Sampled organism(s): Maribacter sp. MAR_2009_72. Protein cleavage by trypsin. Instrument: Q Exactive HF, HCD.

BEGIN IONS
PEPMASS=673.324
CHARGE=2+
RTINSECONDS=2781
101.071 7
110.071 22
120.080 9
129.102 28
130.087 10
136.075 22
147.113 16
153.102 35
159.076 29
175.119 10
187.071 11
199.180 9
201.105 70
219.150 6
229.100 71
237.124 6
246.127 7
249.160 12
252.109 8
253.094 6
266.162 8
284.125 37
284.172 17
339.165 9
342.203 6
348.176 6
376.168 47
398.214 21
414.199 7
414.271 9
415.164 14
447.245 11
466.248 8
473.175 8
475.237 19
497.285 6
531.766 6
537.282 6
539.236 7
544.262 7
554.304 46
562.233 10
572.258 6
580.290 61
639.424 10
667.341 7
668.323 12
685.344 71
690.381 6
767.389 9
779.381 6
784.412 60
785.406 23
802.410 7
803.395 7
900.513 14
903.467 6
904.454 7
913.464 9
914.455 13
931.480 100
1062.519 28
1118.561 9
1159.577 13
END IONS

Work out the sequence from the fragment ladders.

The precursor m/z of 673.324 at charge 2+ translates to a neutral mass of 1344.633 Da.

y series | from C-terminus | start H2O + H+ (19.018):
y1 147.113: +128.095 = K
y2 284.172: +137.059 = H
y3 398.214: +114.042 = N
y4 497.285: +99.071 = V
y5 554.304: +57.019 = G
y6 685.344: +131.040 = M
y7 784.412: +99.068 = V
y8 931.480: +147.068 = F
y9 1062.519: +131.039 = M
y10 1159.577: +97.058 = P
Step from the last y ion to MH+: 186.06 = a mass that would fit W, or A + D, or E + G

b series, N-terminal end first, starting from the mass of a proton (1.007):
b? 187.071: +186.064 = a mass that would fit W, or A + D, or E + G
b? 284.125: +97.054 = P
b? 415.164: +131.039 = M
b? 562.233: +147.069 = F

So far the sequence reads [186.064]PMFVMGVNHK, with masses in place of the unread parts.

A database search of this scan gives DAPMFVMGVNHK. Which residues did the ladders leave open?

186.064 = DA (calculated 186.064)
Its calculated mass is 1344.632 Da, and the precursor gives 1344.633.

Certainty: 0.99
Identified fragments: 110.071 [imm. H]; 120.080 [imm. F]; 129.102 [y1-H2O]; 130.087 [y1-NH3]; 147.113 [y1]; 159.076 [a2]; 187.071 [b2]; 201.105 [internal PM-CO]; 229.100 [internal PM]; 252.109 [internal NH]; 266.162 [y2-H2O]; 284.125 [b3]; 284.172 [y2]; 376.168 [internal PMF]; 398.214 [y3]; 415.164 [b4]; 466.248 [y8++]; 475.237 [internal PMFV]; 497.285 [y4]; 531.766 [y9++]; 537.282 [y5-NH3]; 554.304 [y5]; 562.233 [b5]; 580.290 [y10++]; 668.323 [y6-NH3]; 685.344 [y6]; 767.389 [y7-NH3]; 784.412 [y7]; 914.455 [y8-NH3]; 931.480 [y8]; 1062.519 [y9]; 1159.577 [y10]